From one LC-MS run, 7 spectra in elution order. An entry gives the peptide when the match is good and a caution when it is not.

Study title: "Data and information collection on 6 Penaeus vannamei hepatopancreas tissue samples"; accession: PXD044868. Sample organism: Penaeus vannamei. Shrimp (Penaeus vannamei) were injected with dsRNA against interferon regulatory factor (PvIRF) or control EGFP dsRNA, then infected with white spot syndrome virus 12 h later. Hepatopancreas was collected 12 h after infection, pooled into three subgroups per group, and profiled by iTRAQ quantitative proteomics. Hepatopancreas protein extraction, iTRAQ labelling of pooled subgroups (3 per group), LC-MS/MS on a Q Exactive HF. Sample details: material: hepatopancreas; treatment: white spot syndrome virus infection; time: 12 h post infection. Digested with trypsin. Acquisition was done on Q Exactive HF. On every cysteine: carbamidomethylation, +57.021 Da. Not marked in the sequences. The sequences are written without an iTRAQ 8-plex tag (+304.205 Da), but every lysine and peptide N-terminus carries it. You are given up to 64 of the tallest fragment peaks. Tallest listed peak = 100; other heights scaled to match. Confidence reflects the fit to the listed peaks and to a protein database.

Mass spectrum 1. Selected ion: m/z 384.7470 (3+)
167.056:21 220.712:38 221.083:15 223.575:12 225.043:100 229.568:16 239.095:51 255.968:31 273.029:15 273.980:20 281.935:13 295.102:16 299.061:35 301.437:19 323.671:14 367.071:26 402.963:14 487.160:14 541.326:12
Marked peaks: -
Sequences that fit: unidentified

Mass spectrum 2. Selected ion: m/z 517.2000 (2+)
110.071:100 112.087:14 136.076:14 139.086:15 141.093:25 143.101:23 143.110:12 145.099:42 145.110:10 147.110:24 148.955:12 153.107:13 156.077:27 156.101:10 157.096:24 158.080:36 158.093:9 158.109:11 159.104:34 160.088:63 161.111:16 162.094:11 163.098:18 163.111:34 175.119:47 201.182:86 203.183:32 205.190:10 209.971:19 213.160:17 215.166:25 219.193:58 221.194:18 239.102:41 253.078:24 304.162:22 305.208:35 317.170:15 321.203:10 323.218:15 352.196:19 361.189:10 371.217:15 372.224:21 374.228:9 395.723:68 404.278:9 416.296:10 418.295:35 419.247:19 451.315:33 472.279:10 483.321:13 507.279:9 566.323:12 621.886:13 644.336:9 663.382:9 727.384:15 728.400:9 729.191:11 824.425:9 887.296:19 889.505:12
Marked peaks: -
Sequences that fit: none found

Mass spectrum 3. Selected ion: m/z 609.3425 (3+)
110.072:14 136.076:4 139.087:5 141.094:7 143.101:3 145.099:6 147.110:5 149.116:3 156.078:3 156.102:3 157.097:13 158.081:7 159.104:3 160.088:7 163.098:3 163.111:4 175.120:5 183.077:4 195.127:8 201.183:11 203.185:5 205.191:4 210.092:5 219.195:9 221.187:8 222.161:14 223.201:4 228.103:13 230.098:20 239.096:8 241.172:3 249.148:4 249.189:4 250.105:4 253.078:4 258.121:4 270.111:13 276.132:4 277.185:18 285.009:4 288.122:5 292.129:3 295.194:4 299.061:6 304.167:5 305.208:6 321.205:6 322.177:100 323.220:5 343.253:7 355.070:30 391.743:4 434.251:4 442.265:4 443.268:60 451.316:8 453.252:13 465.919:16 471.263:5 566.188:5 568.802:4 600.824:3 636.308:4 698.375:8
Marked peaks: -
Sequences that fit: unknown

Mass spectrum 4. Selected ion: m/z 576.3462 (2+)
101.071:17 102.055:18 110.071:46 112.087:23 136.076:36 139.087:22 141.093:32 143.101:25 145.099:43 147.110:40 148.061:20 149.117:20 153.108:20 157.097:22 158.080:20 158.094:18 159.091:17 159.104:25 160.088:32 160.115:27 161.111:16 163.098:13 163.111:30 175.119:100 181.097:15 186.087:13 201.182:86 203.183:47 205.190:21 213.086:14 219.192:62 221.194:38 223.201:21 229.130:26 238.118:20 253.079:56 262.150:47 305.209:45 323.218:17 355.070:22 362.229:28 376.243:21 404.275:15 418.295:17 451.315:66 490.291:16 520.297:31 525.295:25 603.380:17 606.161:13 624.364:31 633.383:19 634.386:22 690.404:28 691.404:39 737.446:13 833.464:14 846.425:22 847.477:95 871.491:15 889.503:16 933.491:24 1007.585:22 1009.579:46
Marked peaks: -
Sequences that fit: no confident match

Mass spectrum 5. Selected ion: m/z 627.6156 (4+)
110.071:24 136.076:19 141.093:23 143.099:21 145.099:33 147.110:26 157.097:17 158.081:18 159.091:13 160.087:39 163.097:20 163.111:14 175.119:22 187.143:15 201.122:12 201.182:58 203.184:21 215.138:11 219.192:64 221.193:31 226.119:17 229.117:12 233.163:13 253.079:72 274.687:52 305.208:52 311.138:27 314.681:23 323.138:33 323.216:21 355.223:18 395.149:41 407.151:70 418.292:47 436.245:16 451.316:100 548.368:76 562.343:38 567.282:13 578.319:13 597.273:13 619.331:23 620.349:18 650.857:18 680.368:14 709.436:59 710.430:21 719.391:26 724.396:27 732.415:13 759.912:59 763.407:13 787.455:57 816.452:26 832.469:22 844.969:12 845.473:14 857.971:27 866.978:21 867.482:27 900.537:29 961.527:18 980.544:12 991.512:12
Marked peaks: 274.687 is y2^2, 418.292 is b1, 451.316 is y1, 548.368 is y2, 578.319 is b8-NH3^2, 620.349 is b3, 650.857 is b9^2, 724.396 is b10^2, 759.912 is b11^2, 816.452 is b12^2, 857.971 is b13-H2O^2, 866.978 is b13^2, 867.482 is b13^2 13C, 980.544 is b15^2
Sequences that fit:
- ISDLEGRPQFAITLNPK - probable
Precursor mass error: -1.4 ppm

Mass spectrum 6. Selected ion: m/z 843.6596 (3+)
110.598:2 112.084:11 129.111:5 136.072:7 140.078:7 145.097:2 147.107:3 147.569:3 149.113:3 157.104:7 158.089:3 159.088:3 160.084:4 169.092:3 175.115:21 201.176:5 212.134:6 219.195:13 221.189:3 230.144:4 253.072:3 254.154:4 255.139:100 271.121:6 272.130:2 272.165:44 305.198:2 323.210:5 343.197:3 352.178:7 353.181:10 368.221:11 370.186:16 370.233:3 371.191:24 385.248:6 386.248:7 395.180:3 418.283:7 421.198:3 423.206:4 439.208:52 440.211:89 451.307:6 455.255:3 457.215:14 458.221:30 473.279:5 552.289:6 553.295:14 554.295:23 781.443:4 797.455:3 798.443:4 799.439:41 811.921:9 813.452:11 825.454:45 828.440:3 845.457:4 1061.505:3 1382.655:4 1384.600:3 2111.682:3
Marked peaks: -
Sequences that fit: no reliable match

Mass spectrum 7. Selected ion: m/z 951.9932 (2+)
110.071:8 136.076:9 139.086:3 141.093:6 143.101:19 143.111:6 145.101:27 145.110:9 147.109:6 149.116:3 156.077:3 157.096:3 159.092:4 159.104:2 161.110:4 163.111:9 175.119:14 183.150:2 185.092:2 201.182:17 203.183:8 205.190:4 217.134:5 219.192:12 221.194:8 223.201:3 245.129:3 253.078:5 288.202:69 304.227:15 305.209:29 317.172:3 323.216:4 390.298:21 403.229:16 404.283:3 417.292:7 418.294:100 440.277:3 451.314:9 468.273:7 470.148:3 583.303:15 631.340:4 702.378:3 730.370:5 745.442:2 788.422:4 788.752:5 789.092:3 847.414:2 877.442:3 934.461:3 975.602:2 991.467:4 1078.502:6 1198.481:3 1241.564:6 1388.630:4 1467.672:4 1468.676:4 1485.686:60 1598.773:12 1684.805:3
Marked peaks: 136.076 is imm Y, 175.119 is y1, 217.134 is int PF-CO, 245.129 is int PF, 288.202 is y2, 390.298 is a1, 403.229 is y3, 418.294 is b1, 631.340 is y5, 847.414 is y7, 991.467 is y9, 1078.502 is y10, 1241.564 is y11, 1388.630 is y12, 1467.672 is y13-H2O, 1468.676 is y13-H2O 13C, 1485.686 is y13
Sequences that fit:
- LPFYSGSSELDDLR - secure
Precursor mass error: +2.1 ppm